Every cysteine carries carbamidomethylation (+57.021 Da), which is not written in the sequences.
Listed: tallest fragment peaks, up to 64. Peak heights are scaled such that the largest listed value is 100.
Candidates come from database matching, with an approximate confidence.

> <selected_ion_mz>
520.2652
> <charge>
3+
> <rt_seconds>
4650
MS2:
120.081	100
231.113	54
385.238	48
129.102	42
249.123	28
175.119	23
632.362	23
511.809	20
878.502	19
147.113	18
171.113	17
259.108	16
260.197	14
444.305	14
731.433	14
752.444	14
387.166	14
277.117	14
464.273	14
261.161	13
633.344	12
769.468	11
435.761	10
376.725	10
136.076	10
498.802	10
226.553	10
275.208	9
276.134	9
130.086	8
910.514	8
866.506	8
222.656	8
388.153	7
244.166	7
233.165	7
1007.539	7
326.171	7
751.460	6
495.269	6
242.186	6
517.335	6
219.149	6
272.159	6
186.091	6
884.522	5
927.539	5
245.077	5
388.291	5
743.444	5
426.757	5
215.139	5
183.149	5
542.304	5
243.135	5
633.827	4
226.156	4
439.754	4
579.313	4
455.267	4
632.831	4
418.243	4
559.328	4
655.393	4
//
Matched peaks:
147.113: y1+ +K
275.208: y2+ +K
388.291: y3+ +L
517.335: y4+ +E
632.362: y5+ +D
731.433: y6+ +V
878.502: y7+ +F
439.754: y7++
1007.539: y8+ +E
277.117: b2+ +EF
129.102: y1-H2O+
130.086: y1-NH3+
495.269: y8-H2O++
632.831: y10-H2O++
259.108: b2-H2O+
387.166: b3-H2O+
388.153: b3-NH3+
249.123: a2+
120.081: immonium F
Candidates:
1) EFQFEFVDELKK (0.99)
Mods: none
Molecular formula: C74H107N15O22
Monoisotopic mass: 1557.7715 Da
Explained intensity: 43%
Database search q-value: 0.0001
Protein match: Uncharacterized protein (Ferpe_1335, H9UD19)
Protein positions: 67-78
Organism: Fervidobacterium pennivorans
Observed mass: 1557.774 Da

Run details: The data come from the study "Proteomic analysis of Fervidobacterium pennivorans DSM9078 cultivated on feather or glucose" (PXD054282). The sample analysed here came from Fervidobacterium pennivorans DSM 9078. Experimental condition: strain: DSM 9078; genome: CP003260. Proteins were cut into peptides with trypsin. The mass spectrometer used for acquisition was Orbitrap Exploris 480.